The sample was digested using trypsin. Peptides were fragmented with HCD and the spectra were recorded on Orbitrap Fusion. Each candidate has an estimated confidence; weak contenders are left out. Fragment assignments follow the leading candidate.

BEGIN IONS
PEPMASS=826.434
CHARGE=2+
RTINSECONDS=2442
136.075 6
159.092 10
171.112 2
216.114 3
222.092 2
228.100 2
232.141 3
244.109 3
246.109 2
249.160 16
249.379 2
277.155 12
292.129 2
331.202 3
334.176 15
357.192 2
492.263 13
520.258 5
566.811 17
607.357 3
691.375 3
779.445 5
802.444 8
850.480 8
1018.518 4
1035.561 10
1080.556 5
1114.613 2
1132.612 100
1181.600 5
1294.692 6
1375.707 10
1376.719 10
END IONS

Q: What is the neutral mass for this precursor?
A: 1650.853 Da; that is (m/z − 1.00728) times 2.

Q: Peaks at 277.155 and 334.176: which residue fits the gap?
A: The two peaks differ by 57.021; this matches glycine (G), residue mass 57.021.

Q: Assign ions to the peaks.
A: 232.141 y2 | 607.357 y5 | 779.445 y7 | 850.480 y8 | 1035.561 y10 | 1132.612 y11 | 566.811 y11²⁺ | 1375.707 y13 | 277.155 b2 | 334.176 b3 | 520.258 b4 | 249.160 a2 | 492.263 a4 | 171.112 internal IG | 216.114 internal GW-CO | 244.109 internal GW | 357.192 internal IGW | 136.075 immonium Y | 159.092 immonium W | 1376.719 y13 13C

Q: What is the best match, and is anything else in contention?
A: YIGWPGQATAYLVGR - firm
Probably mixed in: TGSILTGNFAMATQIK, 2+, precursor 826.94. Ions: 246.109 b3 | 1080.556 y10 | 1181.600 y11 | 1294.692 y12